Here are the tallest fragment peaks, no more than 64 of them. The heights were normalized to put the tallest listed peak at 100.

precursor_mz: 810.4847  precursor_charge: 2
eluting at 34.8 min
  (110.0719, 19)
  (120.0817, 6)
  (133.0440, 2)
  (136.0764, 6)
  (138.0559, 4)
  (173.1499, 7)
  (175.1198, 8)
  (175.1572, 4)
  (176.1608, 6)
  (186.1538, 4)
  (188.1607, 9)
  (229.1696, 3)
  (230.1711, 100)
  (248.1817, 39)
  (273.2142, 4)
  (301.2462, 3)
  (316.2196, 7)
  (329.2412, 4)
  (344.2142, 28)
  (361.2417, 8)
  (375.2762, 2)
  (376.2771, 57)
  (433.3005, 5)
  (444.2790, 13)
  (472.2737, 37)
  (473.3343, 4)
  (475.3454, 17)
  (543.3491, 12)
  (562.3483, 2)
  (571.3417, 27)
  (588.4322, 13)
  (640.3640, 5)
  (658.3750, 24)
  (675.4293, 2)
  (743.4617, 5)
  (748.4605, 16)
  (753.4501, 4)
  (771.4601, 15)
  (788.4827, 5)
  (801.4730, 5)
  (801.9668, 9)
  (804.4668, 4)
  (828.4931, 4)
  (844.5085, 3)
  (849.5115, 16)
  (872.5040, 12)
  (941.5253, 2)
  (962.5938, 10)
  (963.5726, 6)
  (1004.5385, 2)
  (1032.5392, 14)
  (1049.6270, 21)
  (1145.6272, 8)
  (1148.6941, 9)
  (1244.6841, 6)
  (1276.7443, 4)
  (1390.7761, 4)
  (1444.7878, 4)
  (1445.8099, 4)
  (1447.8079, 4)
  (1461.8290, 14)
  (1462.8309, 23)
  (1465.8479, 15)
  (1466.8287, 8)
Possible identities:
1) (+229.16)-NQVSLTC(+57.02)LVK(+229.16) (confident, 99%)
Modified residues: a TMT 6/10/11-plex tag on the N-terminus, carbamidomethylation on C7 and a TMT 6/10/11-plex tag on K10
Precursor error: +4.1 ppm
Intensity explained: 67%
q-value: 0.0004
Order taken from the database: none
Fragment matches:
| m/z | ion |
|---|---|
| 376.2771 | y1 |
| 475.3454 | y2 |
| 588.4322 | y3 |
| 748.4605 | y4 |
| 849.5115 | y5 |
| 962.5938 | y6 |
| 1049.6270 | y7 |
| 1148.6941 | y8 |
| 1276.7443 | y9 |
| 344.2142 | b1 |
| 472.2737 | b2 |
| 571.3417 | b3 |
| 658.3750 | b4 |
| 771.4601 | b5 |
| 872.5040 | b6 |
| 1032.5392 | b7 |
| 1145.6272 | b8 |
| 1244.6841 | b9 |
| 640.3640 | b4-H2O |
| 753.4501 | b5-H2O |
| 316.2196 | a1 |
| 444.2790 | a2 |
| 543.3491 | a3 |
| 743.4617 | a5 |
| 844.5085 | a6 |
| 1004.5385 | a7 |
| 801.4730 | precursor-H2O^2 |
| 801.9668 | precursor-NH3^2 |
| 133.0440 | C(cam) immonium |
| 230.1711 | cleaved tag |

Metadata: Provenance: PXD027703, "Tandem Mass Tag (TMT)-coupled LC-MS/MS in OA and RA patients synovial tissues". The sample comes from Homo sapiens. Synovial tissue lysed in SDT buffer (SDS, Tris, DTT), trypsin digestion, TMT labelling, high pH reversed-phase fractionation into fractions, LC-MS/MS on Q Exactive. The sample: run type: fraction series; material: synovial tissue; mixed groups: rheumatoid arthritis pools and osteoarthritis pools; extract: high pH reversed-phase peptide fraction. Digestion enzyme: trypsin. Spectra were recorded on Q Exactive using HCD fragmentation.